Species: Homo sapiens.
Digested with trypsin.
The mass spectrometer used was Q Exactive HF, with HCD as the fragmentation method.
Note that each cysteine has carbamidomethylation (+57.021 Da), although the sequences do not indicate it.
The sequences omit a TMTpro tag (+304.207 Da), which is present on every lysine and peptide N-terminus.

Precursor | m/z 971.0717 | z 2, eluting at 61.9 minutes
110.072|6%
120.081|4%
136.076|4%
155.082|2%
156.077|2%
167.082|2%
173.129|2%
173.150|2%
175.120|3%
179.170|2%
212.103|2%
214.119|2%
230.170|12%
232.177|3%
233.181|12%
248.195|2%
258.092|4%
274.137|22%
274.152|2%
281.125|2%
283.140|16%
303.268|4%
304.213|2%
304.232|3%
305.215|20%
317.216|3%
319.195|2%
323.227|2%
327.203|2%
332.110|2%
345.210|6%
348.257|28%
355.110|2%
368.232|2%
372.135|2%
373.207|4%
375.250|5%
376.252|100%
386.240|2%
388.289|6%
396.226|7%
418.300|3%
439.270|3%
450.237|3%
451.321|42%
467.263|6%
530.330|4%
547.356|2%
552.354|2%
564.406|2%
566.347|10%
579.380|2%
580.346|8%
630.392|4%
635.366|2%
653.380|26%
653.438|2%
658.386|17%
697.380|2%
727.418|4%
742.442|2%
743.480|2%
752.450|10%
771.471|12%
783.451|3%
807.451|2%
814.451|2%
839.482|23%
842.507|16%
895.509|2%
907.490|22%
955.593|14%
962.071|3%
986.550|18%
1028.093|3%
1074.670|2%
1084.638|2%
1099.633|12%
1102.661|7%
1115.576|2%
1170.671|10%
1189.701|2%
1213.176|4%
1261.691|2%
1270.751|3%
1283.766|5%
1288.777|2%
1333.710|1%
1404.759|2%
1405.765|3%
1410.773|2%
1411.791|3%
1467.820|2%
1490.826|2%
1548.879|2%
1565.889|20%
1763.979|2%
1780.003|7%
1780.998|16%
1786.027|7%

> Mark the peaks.
120.081 -> Imm-F | 155.082 -> PG internal | 283.140 -> PGQ internal | 305.215 -> intact tag | 348.257 -> a1 | 376.252 -> b1 | 396.226 -> PGQL internal | 451.321 -> y1 | 467.263 -> PGQLA internal | 530.330 -> b3 | 566.347 -> y2 | 580.346 -> PGQLAL internal | 630.392 -> a4 | 635.366 -> y3-H2O | 653.380 -> y3 | 658.386 -> b4 | 743.480 -> a5 | 752.450 -> y4 | 771.471 -> b5 | 783.451 -> y12++ | 839.482 -> y5 | 842.507 -> b6 | 955.593 -> b7 | 962.071 -> precursor-H2O++ | 986.550 -> y6 | 1074.670 -> a8 | 1099.633 -> y7 | 1102.661 -> b8 | 1170.671 -> y8 | 1189.701 -> b9 | 1270.751 -> b10-H2O | 1283.766 -> y9 | 1490.826 -> b12 | 1565.889 -> y12

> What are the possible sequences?
1. APGQLALFSVSDK, probability 99%